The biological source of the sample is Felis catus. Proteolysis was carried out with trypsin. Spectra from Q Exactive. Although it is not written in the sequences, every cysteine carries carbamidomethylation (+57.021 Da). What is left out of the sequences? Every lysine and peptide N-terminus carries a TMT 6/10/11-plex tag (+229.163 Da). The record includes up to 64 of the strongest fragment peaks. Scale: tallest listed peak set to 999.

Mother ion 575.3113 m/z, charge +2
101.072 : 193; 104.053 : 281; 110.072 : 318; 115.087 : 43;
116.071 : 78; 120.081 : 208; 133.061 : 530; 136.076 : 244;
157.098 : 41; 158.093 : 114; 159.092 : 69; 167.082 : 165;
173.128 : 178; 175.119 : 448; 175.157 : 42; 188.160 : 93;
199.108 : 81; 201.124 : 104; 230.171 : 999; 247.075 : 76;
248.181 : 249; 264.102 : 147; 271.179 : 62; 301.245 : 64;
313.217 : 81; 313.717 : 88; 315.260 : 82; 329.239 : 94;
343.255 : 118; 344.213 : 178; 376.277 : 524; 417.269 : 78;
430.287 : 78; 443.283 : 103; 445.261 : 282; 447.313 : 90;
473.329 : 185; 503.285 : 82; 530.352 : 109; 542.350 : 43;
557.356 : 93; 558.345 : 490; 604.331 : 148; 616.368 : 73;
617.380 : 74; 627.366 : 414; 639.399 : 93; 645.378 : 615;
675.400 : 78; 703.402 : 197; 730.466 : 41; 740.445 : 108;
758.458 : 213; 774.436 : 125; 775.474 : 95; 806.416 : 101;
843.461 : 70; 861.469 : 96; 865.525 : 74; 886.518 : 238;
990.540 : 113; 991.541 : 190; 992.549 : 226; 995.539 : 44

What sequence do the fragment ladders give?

Precursor record: m/z 575.3113 | charge 2+ | neutral mass 1148.608 Da.

y ladder from the C-terminus, baseline water + proton = 19.018:
y1 133.061: +114.043 = N
y2 264.102: +131.041 = M
y? 806.416: +542.314 = a stretch of undetermined residues
From the last y ion to the intact peptide (MH+): 343.20 = N with the terminal +229.16

For the b series, read from the N-terminus and start from a proton (1.007):
b1 344.213: +343.206 = N with the terminal +229.16
b2 445.261: +101.048 = T
b3 558.345: +113.084 = L/I
b4 645.378: +87.033 = S
b5 758.458: +113.080 = L/I
b6 886.518: +128.060 = Q
Difference between MH+ less water and the last b ion: 245.09 = possibly M + N

This spectrum was matched to NTLSLQMN, which has a computed mass of 1148.606 Da. The steps do not tell L from I, so the letters chosen there are not shown by the ladders.

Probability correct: 0.99
Interpreted peaks: 133.061 [y1], 264.102 [y2], 806.416 [y7], 344.213 [b1], 445.261 [b2], 558.345 [b3], 645.378 [b4], 758.458 [b5], 886.518 [b6], 247.075 [y2-NH3], 627.366 [b4-H2O], 740.445 [b5-H2O], 417.269 [a2], 530.352 [a3], 617.380 [a4], 730.466 [a5], 101.072 [imm Q], 104.053 [imm M], 230.171 [cleaved tag]